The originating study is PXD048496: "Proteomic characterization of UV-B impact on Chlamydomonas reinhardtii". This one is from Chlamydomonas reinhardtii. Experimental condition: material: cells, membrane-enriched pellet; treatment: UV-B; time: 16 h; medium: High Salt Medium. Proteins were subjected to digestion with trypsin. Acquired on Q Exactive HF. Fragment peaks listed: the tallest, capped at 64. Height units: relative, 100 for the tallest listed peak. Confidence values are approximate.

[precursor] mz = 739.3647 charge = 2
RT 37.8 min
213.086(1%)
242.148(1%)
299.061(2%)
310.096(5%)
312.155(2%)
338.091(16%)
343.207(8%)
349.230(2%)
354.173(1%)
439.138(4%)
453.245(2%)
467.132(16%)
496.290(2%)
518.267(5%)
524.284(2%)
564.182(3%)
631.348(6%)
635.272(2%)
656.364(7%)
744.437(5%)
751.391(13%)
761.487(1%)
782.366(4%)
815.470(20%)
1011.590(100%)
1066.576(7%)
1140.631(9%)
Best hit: C(pyrocam)GHEPVALLGGATGR
Assignment confidence: 70%
Runners-up: n/a
Fragment annotation:
213.086(1%) ?
242.148(1%) ?
299.061(2%) ?
310.096(5%) a3
312.155(2%) ?
338.091(16%) b3
343.207(8%) ?
349.230(2%) ?
354.173(1%) ?
439.138(4%) a4
453.245(2%) ?
467.132(16%) b4
496.290(2%) ?
518.267(5%) y6
524.284(2%) ?
564.182(3%) b5
631.348(6%) y7
635.272(2%) ?
656.364(7%) ?
744.437(5%) y8
751.391(13%) ?
761.487(1%) ?
782.366(4%) ?
815.470(20%) y9
1011.590(100%) y11
1066.576(7%) ?
1140.631(9%) y12